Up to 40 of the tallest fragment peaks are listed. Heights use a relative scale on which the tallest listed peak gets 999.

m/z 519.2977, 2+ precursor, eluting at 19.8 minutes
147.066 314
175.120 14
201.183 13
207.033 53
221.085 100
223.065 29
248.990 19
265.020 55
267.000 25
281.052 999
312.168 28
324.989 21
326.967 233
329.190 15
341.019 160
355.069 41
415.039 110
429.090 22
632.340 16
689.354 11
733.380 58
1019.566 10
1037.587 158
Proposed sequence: [+304.2054]-TTTTPGR
How sure: good
Modified residues: an iTRAQ 8-plex tag on the N-terminus
Theoretical neutral mass: 1036.5820 Da
Precursor mass error: -1.1 ppm
Explained intensity: 9%
Bond coverage: 3 of 6
Taxon: Homo sapiens
Residues the ladder does not order: P5-G6
Fragment ions: p (1037.59) | y3-17 (312.17) | y6 (632.34) | y3 (329.19) | y1 (175.12)

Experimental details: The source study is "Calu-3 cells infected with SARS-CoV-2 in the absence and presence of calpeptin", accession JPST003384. Species of origin: Homo sapiens. Sample conditions: strain: Calu-3; material: cells. Proteolytic enzyme: trypsin. Spectrometer: TripleTOF 5600.